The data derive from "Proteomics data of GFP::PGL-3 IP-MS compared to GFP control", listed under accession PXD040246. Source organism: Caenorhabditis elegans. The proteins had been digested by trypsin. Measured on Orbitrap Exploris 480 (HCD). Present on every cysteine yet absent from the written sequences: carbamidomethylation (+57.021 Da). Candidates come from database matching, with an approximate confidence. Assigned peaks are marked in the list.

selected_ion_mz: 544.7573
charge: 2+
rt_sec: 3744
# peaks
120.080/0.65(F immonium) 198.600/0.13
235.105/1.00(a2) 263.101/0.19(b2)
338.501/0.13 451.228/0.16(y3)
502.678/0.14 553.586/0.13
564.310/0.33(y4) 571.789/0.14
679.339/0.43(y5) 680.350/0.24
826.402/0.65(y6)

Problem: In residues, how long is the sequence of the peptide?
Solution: 8 residues long.

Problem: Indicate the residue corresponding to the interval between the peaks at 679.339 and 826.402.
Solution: The step is 147.063; phenylalanine (F) has residue mass 147.068 and matches it.

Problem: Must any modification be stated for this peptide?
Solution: No.

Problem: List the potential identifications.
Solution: DFFDLFER (0.99)

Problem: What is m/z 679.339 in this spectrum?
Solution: Assignment for m/z 679.339: y5, i.e. the last 5 residues (DLFER), charge 1+.

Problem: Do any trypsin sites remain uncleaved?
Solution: It has none.

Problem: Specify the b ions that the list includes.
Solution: b2.